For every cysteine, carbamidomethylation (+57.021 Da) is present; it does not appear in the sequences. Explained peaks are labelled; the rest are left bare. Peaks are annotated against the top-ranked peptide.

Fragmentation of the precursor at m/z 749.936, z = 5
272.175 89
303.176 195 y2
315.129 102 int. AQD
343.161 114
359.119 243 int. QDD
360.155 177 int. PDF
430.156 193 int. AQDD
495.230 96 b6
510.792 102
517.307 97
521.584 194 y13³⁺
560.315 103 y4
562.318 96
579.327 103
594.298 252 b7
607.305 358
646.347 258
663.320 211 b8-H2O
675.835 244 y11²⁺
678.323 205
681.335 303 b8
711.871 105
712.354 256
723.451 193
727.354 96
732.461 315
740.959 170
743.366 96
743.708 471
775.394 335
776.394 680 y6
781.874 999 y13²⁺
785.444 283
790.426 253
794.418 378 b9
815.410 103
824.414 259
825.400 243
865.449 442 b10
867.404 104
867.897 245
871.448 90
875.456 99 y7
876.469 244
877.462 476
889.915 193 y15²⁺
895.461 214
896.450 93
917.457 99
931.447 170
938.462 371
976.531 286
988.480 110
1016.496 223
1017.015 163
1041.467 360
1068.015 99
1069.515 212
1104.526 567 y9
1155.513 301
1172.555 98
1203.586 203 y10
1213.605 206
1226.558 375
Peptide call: ASAGHAVSIAQDDAGADDWETDPDFVNDVSEKEQR, probability 0.90
Chemical formula: C156H233N45O63 | Backbone bonds with an ion: 14 of 34 | Protein match: Src substrate cortactin (CTTN, A0A1D5RDP4)

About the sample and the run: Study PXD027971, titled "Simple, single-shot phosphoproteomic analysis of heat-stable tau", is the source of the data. The study covers Macaca mulatta and Rattus norvegicus. Recorded for this sample: material: dorsolateral prefrontal cortex; time: 28.6 years of age; age group: aged; extract: heat-stable fraction, total lysate (unenriched). Proteins were subjected to digestion with trypsin. Acquisition instrument: Q Exactive.